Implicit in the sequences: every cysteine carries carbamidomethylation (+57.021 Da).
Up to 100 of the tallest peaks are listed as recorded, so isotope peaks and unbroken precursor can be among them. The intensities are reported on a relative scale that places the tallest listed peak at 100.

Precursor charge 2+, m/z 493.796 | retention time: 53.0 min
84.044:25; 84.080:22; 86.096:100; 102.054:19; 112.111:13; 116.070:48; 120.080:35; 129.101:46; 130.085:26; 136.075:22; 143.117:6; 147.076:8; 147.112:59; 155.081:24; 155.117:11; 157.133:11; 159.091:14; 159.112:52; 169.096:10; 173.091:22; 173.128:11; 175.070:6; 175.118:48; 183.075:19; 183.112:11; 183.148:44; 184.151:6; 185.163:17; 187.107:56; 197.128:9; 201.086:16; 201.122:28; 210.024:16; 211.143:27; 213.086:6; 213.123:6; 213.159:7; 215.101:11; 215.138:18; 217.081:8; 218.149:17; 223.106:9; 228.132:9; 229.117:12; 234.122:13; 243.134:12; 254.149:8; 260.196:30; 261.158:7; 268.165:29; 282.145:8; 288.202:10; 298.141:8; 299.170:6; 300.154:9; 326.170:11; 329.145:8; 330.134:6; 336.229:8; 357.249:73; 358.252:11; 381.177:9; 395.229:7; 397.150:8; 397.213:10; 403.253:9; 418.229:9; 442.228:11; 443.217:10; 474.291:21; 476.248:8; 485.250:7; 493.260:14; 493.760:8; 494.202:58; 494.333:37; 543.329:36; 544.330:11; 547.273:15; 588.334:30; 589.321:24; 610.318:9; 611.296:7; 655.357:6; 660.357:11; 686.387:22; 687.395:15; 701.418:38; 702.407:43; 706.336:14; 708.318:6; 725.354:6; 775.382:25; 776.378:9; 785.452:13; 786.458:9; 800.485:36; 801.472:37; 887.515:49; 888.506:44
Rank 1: VSVLNAE[Methyl]IK
Assignment confidence: high, 90%
Next best: none
Modified residues: methylation on E7 | Molecular formula: C44H79N11O14 | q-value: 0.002 | Protein match: S-layer protein (H0S71_06800, A0A8T3VZA1) | Position in protein: 426-434 | Protein's organism: Methanococcus maripaludis | Precursor neutral mass: 985.577 Da | Order not fixed by the main ion series: none
What each peak is:
m/z 86.096: imm(L/I)
m/z 147.112: y1
m/z 187.107: b2
m/z 159.112: a2
m/z 887.515: y8
m/z 129.101: y1-H2O
m/z 701.418: y6
m/z 800.485: y7
m/z 588.334: y5
m/z 260.196: y2
m/z 268.165: b3-H2O
m/z 130.085: y1-NH3
m/z 84.080: imm(K-NH3)
m/z 474.291: y4
m/z 442.228: int LNAE[Methyl]
m/z 169.096: b2-H2O
m/z 403.253: y3
m/z 329.145: int NAE[Methyl]
m/z 299.170: int LNA

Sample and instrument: In terms of species, the sample is from Methanococcus maripaludis. Sample conditions: material: Strep-Tactin affinity-purified protein complexes. Peptides were produced with trypsin as the protease. Instrument = Orbitrap Fusion Lumos.